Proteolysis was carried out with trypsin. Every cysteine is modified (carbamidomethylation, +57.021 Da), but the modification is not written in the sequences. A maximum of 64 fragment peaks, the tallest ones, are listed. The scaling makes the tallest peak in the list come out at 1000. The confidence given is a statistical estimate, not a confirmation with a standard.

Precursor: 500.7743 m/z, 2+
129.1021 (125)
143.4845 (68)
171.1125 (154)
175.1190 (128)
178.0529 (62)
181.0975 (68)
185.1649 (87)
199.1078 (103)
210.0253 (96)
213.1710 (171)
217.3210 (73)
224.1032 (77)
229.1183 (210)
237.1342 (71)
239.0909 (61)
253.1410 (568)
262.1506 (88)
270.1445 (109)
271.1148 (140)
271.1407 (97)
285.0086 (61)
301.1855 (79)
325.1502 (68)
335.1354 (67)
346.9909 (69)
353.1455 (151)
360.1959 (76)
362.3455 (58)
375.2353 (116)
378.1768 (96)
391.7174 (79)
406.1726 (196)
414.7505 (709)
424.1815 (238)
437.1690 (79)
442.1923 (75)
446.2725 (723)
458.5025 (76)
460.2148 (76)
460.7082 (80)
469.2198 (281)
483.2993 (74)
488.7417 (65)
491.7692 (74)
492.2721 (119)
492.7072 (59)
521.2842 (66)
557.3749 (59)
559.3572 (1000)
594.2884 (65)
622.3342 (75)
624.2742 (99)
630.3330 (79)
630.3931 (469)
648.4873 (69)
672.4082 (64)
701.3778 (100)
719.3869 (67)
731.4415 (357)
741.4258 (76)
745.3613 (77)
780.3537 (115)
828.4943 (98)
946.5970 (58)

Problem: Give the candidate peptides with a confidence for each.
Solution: DGPTAIALSR (firm)

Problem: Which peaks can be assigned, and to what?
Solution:
y5: 559.3572
y4: 446.2725
y8²⁺: 414.7505
y6: 630.3931
y7: 731.4415
b5-H2O: 424.1815
PT-CO internal: 171.1125
b4-H2O: 353.1455
y1: 175.1190
y3: 375.2353
PTA internal: 270.1445
PT internal: 199.1078
y8: 828.4943
y2: 262.1506
b5: 442.1923
precursor-H2O²⁺: 491.7692
PT-H2O internal: 181.0975